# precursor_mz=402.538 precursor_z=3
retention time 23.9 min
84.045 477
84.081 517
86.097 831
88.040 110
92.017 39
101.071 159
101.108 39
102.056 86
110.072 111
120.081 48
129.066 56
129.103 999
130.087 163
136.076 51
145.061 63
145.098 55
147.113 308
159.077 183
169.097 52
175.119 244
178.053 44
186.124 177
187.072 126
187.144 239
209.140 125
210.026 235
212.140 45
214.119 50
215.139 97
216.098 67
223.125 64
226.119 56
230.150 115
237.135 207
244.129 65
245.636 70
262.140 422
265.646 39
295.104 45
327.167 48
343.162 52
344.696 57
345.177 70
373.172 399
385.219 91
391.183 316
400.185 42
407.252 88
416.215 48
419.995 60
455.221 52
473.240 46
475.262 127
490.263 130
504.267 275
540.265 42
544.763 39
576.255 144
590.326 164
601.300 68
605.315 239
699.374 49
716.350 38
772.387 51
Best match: TKDAGQTIEDK - 99%
Modified residues: none | Calculated monoisotopic mass: 1204.5935 Da | Intensity explained: 63% | Bond coverage: 9 of 10 | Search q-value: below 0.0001 | Order taken from the database: T1-K2
Assignments:
84.05	imm E-H2O
84.08	imm K-NH3
86.10	imm L/I
88.04	imm D
101.07	imm Q
101.11	imm K
102.06	imm E
129.10	y1-H2O
130.09	y1-NH3
147.11	y1
212.14	b2-H2O
230.15	b2
244.13	y2-H2O
262.14	y2
327.17	b3-H2O
343.16	b7-NH3²⁺
345.18	b3
373.17	y3-H2O
391.18	y3
416.22	b4
455.22	b5-H2O
473.24	b5
504.27	y4
601.30	b6
605.32	y5
716.35	y6-NH3
772.39	y7-H2O

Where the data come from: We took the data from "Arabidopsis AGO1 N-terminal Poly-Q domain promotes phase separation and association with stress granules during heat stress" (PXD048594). Material from Arabidopsis thaliana was analysed. Experimental condition: material: seedlings, GFP immunoprecipitate. Enzyme used for proteolysis: trypsin. For these measurements the instrument was Q Exactive Plus.